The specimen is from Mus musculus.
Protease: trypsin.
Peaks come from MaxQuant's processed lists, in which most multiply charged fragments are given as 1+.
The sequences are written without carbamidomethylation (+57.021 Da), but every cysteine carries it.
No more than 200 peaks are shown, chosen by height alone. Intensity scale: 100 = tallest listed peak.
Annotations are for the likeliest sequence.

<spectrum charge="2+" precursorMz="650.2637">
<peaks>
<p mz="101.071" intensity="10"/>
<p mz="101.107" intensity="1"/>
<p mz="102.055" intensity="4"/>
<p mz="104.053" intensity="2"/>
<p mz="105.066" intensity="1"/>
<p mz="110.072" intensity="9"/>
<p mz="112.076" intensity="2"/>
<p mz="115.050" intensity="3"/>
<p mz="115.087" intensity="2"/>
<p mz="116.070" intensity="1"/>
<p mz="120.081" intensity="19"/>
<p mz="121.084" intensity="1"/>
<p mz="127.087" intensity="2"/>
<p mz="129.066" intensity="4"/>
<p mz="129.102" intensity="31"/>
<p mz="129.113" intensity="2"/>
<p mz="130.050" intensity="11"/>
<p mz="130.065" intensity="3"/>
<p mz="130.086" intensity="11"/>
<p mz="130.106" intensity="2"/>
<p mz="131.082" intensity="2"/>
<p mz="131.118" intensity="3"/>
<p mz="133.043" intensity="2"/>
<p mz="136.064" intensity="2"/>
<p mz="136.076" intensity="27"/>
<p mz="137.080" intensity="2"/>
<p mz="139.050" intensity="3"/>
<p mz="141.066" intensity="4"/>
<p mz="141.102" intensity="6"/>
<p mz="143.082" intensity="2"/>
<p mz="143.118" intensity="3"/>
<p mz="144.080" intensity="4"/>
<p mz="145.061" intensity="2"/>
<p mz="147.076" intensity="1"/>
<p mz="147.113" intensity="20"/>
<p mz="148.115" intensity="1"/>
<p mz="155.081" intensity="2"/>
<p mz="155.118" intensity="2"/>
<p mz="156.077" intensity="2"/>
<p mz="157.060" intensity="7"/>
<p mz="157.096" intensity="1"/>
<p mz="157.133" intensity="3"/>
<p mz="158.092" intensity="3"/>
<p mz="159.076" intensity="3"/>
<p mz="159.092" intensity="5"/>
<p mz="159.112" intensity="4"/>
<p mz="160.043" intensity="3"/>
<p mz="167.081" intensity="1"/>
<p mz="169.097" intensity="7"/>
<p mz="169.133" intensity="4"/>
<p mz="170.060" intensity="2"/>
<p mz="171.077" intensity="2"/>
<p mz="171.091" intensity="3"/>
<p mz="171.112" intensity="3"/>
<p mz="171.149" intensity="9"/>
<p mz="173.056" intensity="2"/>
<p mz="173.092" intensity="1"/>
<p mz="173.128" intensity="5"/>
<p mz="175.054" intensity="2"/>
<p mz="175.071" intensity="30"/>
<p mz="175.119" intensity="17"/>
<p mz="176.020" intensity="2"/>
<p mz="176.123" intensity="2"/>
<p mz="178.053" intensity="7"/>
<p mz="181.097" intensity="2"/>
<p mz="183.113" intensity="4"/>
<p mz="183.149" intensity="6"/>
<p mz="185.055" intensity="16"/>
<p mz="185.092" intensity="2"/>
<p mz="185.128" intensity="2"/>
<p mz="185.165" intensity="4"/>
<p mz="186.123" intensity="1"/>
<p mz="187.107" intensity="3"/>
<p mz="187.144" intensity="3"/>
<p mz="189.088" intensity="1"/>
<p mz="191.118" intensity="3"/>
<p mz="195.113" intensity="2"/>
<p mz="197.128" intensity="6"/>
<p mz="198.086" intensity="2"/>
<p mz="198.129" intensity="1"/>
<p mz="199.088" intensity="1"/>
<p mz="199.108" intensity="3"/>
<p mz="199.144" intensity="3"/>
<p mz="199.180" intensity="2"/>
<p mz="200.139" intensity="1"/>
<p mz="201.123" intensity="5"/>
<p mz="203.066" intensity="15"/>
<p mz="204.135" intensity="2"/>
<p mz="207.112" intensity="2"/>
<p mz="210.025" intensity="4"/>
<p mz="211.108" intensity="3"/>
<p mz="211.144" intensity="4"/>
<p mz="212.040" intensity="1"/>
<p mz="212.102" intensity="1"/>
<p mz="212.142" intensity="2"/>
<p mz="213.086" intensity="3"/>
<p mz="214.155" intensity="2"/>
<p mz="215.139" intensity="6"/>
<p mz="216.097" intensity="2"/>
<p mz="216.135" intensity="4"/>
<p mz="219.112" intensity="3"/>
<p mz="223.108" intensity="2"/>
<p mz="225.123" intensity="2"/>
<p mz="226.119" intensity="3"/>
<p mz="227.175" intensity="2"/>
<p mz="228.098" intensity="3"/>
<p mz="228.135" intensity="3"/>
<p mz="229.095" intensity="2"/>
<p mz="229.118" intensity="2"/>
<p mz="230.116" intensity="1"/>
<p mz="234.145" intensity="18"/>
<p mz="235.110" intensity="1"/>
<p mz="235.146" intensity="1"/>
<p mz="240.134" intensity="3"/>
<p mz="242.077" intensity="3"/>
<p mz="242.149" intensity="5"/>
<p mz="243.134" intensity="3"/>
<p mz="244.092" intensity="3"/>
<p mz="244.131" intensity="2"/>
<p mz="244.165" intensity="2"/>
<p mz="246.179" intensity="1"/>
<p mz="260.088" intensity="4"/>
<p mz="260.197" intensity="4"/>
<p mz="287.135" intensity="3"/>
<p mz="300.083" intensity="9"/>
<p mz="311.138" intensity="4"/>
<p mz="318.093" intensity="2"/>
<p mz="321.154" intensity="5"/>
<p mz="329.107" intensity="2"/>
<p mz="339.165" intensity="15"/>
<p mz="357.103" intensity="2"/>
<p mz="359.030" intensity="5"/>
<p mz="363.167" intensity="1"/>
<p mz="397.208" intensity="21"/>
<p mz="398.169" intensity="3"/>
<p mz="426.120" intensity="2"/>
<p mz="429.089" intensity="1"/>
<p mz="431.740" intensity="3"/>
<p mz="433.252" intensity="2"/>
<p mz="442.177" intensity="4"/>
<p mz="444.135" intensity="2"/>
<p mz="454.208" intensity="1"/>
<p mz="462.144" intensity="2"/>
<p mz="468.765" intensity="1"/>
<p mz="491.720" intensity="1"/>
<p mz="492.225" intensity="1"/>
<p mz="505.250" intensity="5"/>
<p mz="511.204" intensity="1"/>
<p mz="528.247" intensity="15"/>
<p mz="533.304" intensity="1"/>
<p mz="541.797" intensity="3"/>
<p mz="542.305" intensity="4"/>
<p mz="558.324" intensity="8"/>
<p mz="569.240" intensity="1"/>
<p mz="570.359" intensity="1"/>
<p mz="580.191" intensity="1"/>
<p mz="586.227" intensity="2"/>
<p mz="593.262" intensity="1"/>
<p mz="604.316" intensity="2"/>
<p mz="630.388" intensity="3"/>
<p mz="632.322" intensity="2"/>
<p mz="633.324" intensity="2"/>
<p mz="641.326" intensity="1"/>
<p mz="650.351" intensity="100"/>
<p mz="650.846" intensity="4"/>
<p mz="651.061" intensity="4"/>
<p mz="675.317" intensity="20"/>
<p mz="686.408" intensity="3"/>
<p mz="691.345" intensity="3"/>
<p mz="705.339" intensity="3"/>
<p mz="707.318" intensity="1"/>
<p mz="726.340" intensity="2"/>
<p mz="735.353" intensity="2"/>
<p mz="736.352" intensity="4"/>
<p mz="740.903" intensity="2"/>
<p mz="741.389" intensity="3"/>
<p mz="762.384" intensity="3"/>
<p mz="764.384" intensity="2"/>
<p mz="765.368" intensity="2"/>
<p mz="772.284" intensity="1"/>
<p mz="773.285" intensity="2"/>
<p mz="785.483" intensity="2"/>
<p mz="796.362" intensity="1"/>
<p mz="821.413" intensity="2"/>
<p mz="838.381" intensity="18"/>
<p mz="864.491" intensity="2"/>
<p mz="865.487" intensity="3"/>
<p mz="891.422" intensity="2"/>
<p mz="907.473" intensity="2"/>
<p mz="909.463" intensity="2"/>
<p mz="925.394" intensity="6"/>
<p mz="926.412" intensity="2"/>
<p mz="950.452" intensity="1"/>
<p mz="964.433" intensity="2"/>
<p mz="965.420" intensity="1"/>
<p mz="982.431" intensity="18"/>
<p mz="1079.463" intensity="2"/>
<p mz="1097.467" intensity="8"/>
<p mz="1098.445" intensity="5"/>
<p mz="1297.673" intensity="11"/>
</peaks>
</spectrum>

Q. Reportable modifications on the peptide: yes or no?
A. No, nothing to report.

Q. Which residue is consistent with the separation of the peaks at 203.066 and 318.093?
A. Here the gap is 115.027, a match for aspartate (D) with its residue mass of 115.027.

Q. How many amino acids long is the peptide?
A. The peptide has 11 residues.

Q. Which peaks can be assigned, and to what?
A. 129.102 [y1-H2O+], 175.071 [a2+], 136.076 [imm Y], 397.208 [y3+], 675.317 [y5+], 147.113 [y1+], 120.081 [imm F], 838.381 [y6+], 982.431 [y8+], 234.145 [y2+], 185.055 [b2-H2O+], 528.247 [y4+], 203.066 [b2+], 130.086 [y1-NH3+], 300.083 [b3-H2O+], 1097.467 [y9+], 311.138 [internal-YF], 216.135 [y2-H2O+], 260.088 [internal-SDG], 442.177 [internal-YFM], 242.077 [internal-SDG-H2O], 398.169 [internal-SYF], 145.061 [internal-GS], 1079.463 [y9-H2O+], 173.056 [internal-DG], 318.093 [b3+], 444.135 [b5-H2O+], 357.103 [b4-H2O+], 137.080 [imm Y iso1], 104.053 [imm M], 462.144 [b5+], 964.433 [y8-H2O+], 492.225 [y8++ iso1], 772.284 [b7+], 454.208 [y7-H2O++], 101.107 [imm K], 491.720 [y8++], 148.115 [y1+ iso1], 121.084 [imm F iso1], 235.146 [y2+ iso1]

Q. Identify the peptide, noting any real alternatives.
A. DSDGSYFMYSK
Confidence in the match: near certain

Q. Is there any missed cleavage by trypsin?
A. Zero.

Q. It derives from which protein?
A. Immunoglobulin heavy constant gamma 2A (Ighg2a, P01865), residues 281 to 291; it is shared, with other genes numbering 7.